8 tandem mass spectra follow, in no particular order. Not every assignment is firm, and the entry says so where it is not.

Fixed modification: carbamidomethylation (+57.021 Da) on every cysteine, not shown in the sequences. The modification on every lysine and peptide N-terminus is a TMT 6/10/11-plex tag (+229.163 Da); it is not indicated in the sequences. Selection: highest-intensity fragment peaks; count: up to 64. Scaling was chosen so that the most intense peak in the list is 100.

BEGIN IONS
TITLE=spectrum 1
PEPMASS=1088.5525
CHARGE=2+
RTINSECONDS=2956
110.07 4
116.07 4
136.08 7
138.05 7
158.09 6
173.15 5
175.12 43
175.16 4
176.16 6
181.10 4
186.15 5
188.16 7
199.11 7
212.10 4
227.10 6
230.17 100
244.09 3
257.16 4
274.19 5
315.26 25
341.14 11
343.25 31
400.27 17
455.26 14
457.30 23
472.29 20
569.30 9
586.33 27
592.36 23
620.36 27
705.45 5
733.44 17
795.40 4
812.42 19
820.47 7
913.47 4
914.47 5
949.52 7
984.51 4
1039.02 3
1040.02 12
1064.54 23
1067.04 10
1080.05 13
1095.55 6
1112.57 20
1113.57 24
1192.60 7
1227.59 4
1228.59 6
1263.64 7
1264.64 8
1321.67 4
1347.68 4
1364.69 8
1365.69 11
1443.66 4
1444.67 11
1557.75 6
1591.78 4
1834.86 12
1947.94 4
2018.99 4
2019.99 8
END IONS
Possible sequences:
1) LGGYLSEDQATPENPTVR, probability 99%
Organism: Mus musculus
Peak annotations: whole tag 230.17; y1 175.12; b1 343.25; b4 620.36; y5 586.33; a1 315.26; y10 isotope 1113.57; b8 1064.54; b3 457.30; a4 592.36; y10 1112.57; y4 472.29; y7 812.42; b5 733.44; b2 400.27; y4-NH3 455.26; precursor-NH3(2+) 1080.05; PEN internal 341.14; b11 isotope 1365.69; y5-NH3 569.30; b11 1364.69; b10 isotope 1264.64; b7 949.52; imm Y 136.08; TP internal 199.11; b6 820.47; b9 1192.60; b10 1263.64; y11 isotope 1228.59; PE internal 227.10; y1-NH3 158.09; a5 705.45; y2 274.19; y8 isotope 914.47; y11 1227.59; y2-NH3 257.16; y8 913.47; TP-H2O internal 181.10; y9 984.51; NP internal 212.10; y7-NH3 795.40; y13 1443.66; DQ internal 244.09

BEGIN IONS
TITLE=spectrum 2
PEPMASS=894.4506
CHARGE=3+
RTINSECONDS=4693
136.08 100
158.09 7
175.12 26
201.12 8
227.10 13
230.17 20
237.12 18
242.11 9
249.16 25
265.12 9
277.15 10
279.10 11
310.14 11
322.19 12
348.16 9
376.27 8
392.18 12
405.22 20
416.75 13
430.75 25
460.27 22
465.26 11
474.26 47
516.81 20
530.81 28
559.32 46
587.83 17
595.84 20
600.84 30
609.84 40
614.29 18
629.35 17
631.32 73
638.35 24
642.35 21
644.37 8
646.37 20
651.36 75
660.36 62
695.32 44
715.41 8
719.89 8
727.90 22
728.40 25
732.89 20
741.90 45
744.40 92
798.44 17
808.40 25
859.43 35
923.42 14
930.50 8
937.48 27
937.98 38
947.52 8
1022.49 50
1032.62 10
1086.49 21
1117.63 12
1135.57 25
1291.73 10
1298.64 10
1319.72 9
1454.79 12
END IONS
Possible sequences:
1) RFQAQSLGTTYIYDIPEM[+15.9949]FR, probability 99%
Organism: Mus musculus
Peak annotations: imm Y 136.08; y6-CH4SO 744.40; b10-H2O(2+) 651.36; y5-CH4SO 631.32; b10(2+) 660.36; y8-CH4SO 1022.49; b6(2+) 474.26; b8(2+) 559.32; b11(2+) 741.90; y5 695.32; b9(2+) 609.84; b14(2+) isotope 937.98; y7-CH4SO 859.43; b9-H2O(2+) 600.84; b7(2+) 530.81; b14(2+) 937.48; y1 175.12; b5(2+) 430.75; y6 808.40; y9-CH4SO 1135.57; YI-CO internal 249.16; y8 1086.49; y3-CH4SO 405.22; whole tag 230.17; b11-H2O(2+) 732.89; TY-CO internal 237.12; b12(2+) 798.44; y7 923.42; PE internal 227.10; b8 1117.63; y2 322.19; IYD internal 392.18; b6-H2O(2+) 465.26; YD internal 279.10; y10-CH4SO 1298.64; a10 1291.73; YI internal 277.15; y5(2+) 348.16; TY internal 265.12; b10 1319.72; b4-NH3 715.41; b3-NH3 644.37; b6-NH3 930.50; SL internal 201.12; b6 947.52; y1-NH3 158.09

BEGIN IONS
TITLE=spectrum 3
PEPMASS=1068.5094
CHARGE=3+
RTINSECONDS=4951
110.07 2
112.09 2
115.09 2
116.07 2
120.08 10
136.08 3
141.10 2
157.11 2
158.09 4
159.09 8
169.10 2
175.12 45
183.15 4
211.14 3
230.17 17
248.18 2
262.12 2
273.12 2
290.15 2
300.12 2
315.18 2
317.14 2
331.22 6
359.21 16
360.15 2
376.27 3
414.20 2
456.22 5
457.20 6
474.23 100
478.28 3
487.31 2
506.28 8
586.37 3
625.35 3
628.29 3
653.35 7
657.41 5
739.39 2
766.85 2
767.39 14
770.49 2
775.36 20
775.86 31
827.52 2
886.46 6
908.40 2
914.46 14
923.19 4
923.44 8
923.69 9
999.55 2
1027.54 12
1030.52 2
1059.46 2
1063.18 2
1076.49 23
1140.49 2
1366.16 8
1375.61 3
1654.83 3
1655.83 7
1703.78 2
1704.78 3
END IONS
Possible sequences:
1) EFFNFLPLSSQDPAPIRECHDPSDR, probability 90%
Organism: Mus musculus
Peak annotations: y4 474.23; y1 175.12; y13(2+) isotope 775.86; y13(2+) 775.36; whole tag 230.17; b1 359.21; b5 914.46; b4 767.39; b6 1027.54; imm F 120.08; b2 506.28; b3 653.35; y4-NH3 457.20; a1 331.22; a5 886.46; y4-H2O 456.22; y1-NH3 158.09; LP-CO internal 183.15; b12 1654.83; PLSSQD internal 628.29; a2 478.28; LP internal 211.14; a3 625.35; imm H 110.07; y2-NH3 273.12; imm R-NH3 112.09; y3-NH3 360.15; PA-CO internal 141.10; a4 739.39; a6 999.55; DPS internal 300.12; FN internal 262.12; y2 290.15; PA internal 169.10; y1-H2O 157.11; y13-NH3(2+) 766.85

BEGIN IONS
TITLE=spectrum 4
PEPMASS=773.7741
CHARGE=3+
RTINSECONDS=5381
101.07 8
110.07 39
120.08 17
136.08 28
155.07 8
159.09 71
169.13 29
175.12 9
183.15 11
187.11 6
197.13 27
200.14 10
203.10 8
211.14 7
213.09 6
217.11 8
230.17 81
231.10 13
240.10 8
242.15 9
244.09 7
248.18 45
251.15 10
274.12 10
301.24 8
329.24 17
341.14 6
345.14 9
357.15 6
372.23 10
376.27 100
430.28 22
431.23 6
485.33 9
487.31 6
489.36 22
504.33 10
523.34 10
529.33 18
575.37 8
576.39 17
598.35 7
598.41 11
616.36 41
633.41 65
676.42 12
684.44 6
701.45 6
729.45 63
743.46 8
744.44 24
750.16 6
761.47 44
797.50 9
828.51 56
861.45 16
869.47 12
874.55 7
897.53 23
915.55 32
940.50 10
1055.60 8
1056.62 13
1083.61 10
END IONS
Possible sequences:
1) VTWLVSWTENIQGSIK, probability 99%
Organism: Mus musculus
Peak annotations: y1 376.27; whole tag 230.17; imm W 159.09; y4 633.41; b4 729.45; b5 828.51; y5 761.47; b3 616.36; b6 915.55; y5-NH3 744.44; b6-H2O 897.53; b2 430.28; y2 489.36; y3 576.39; b1 329.24; TE internal 231.10; SW internal 274.12; b7-H2O 1083.61; y5-H2O(2+) 372.23; TEN internal 345.14; IQ internal 242.15; TE-CO internal 203.10; y5-H2O 743.46; a1 301.24; imm Q 101.07; b3-H2O 598.35; EN internal 244.09; y6 874.55; a4 701.45; TE-H2O internal 213.09; VS internal 187.11

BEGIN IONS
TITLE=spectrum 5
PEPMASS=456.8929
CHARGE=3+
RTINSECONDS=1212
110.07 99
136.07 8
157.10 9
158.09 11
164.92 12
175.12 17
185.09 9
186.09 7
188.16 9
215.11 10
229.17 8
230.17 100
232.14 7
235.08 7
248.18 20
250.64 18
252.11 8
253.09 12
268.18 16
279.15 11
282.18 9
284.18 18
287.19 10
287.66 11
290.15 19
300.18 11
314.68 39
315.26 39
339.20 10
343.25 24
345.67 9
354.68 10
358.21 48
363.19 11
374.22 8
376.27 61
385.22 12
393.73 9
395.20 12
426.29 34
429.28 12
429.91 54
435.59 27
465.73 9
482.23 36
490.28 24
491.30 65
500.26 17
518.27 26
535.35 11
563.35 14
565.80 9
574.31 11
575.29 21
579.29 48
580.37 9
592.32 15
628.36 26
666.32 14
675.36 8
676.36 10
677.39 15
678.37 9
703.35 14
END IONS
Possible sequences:
1) GSGSGQSPSYGR, probability 99%
Organism: Homo sapiens
Peak annotations: whole tag 230.17; y5 579.29; y4 482.23; b4 518.27; a4 490.28; b5 575.29; y5(2+) 290.15; y1 175.12; b4-H2O 500.26; y6 666.32; b6 703.35; y3 395.20; y1-NH3 158.09; b1 287.19; y2-NH3 215.11; a6 675.36; b2 374.22; imm Y 136.07; y2 232.14

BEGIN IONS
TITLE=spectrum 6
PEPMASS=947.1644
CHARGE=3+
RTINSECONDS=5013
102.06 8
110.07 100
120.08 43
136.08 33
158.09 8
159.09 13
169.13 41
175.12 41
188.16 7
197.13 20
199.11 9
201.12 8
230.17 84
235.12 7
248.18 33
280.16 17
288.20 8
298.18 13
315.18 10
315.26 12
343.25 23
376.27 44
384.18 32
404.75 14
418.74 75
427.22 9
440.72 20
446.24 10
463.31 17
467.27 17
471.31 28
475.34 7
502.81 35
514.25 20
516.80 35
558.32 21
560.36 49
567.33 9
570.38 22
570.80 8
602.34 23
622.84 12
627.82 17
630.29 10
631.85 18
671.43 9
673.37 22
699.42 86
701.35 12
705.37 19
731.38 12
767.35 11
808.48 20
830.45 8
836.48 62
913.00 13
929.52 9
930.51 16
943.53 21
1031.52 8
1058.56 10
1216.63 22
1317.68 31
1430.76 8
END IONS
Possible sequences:
1) LQVEHPVTEM[+15.9949]ITGTDLVEWQLR, probability 99%
Organism: Mus musculus
Peak annotations: imm H 110.07; b4 699.42; whole tag 230.17; b5(2+) 418.74; b5 836.48; y1 175.12; PV-CO internal 169.13; b7(2+) 516.80; y11 1317.68; b2 471.31; b1 343.25; y4 602.34; b3 570.38; y10 1216.63; b8-H2O(2+) 558.32; y7 943.53; PV internal 197.13; a5 808.48; b10(2+) 705.37; b9(2+) 631.85; b6(2+) 467.27; PVT-H2O internal 280.16; imm W 159.09; PVT internal 298.18; y5 731.38; a1 315.26; b9-H2O(2+) 622.84; y8 1058.56; PVTE internal 427.22; b8(2+) 567.33; a4 671.43; y1-NH3 158.09; y6 830.45; VT internal 201.12; y2 288.20; y12 1430.76; imm E 102.06; HP internal 235.12

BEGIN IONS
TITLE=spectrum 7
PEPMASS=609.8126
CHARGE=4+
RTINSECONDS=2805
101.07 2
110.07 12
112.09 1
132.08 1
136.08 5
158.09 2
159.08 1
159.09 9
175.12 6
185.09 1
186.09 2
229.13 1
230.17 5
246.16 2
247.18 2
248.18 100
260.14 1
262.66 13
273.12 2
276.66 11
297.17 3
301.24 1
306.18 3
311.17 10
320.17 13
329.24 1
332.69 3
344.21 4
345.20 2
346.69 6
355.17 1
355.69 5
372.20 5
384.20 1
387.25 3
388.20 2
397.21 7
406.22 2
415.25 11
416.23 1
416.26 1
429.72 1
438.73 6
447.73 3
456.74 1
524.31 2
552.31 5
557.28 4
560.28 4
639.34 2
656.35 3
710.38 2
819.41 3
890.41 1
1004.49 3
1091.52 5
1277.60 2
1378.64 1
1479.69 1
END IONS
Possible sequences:
1) FFDANYDGKEYDPVAAR, probability 70%
Peak annotations: y1 175.12; imm Y 136.08; whole tag 230.17; y2 246.16; b3 639.34; b2 524.31; b4 710.38; y1-NH3 158.09; y4 416.26; y2-NH3 229.13; imm R-NH3 112.09

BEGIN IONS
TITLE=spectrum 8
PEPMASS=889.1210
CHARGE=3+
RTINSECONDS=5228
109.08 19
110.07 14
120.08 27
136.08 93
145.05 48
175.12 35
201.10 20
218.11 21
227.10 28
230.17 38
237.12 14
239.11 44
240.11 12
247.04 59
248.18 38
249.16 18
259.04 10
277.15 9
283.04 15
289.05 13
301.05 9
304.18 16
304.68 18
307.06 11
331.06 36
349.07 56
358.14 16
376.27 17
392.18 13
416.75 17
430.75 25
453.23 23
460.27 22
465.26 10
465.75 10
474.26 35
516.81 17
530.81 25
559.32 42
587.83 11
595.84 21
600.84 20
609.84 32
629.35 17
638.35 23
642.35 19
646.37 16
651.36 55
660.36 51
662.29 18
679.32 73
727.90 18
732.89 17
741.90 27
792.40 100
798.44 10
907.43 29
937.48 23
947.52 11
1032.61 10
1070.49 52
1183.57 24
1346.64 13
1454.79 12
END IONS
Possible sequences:
1) RFQAQSLGTTYIYDIPEMFR, probability 99%
Organism: Mus musculus
Peak annotations: y6 792.40; imm Y 136.08; y5 679.32; b10-H2O(2+) 651.36; y8 1070.49; b10(2+) 660.36; b8(2+) 559.32; whole tag 230.17; b6(2+) 474.26; y1 175.12; b9(2+) 609.84; y7 907.43; PE internal 227.10; b11(2+) 741.90; imm F 120.08; b7(2+) 530.81; b5(2+) 430.75; y9 1183.57; b14(2+) 937.48; y3 453.23; b9-H2O(2+) 600.84; y5-NH3 662.29; YI-CO internal 249.16; b11-H2O(2+) 732.89; PEM internal 358.14; IYD internal 392.18; y10 1346.64; b6 947.52; b6-H2O(2+) 465.26; b12(2+) 798.44; b6-NH3(2+) 465.75; YI internal 277.15

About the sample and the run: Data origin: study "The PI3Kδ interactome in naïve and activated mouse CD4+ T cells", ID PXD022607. The sample derives from Mus musculus. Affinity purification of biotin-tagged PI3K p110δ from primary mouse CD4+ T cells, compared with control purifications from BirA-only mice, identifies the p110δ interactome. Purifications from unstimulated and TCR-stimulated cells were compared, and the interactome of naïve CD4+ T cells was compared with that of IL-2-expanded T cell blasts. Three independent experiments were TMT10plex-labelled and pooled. Protease: trypsin. Peptides were fragmented with HCD and the spectra were recorded on Q Exactive Plus.